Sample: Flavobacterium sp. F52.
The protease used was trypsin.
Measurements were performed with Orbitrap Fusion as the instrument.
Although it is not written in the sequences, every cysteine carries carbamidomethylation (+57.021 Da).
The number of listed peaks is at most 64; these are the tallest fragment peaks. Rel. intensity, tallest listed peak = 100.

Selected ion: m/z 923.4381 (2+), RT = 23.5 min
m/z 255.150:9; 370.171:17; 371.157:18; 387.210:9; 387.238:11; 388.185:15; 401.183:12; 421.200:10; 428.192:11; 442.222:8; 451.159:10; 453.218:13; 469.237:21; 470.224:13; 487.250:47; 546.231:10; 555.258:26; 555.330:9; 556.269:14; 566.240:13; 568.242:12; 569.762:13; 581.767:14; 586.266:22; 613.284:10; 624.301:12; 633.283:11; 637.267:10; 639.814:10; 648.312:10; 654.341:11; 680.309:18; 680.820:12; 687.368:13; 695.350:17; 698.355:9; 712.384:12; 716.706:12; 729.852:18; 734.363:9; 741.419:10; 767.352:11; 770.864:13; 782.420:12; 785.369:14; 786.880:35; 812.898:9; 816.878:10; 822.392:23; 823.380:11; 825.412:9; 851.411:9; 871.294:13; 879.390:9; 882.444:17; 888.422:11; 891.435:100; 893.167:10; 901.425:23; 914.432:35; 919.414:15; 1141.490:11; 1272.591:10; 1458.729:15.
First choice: TTANVSLDM[Oxidation]DKVNYMK (confidence 99%)
Molecular formula: C77H128N20O28S2; Calculated mass: 1844.8648 Da; Bond coverage: 8 of 15; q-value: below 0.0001; Observed mass: 1844.862 Da
Matched peaks: 555.258 [y4]; 782.420 [y6 +KV]; 1272.591 [y10]; 680.309 [y11(2+) +S]; 729.852 [y12(2+) +V]; 786.880 [y13(2+) +N]; 822.392 [y14(2+) +A]; 388.185 [b4]; 487.250 [b5 +V]; 687.368 [b7 +SL]; 1141.490 [y9-H2O]; 370.171 [b4-H2O]; 371.157 [b4-NH3]; 469.237 [b5-H2O]; 470.224 [b5-NH3]; 556.269 [b6-H2O]; 785.369 [b8-NH3]; 891.435 [prec-CH4SO(2+)]; 914.432 [prec-H2O(2+)]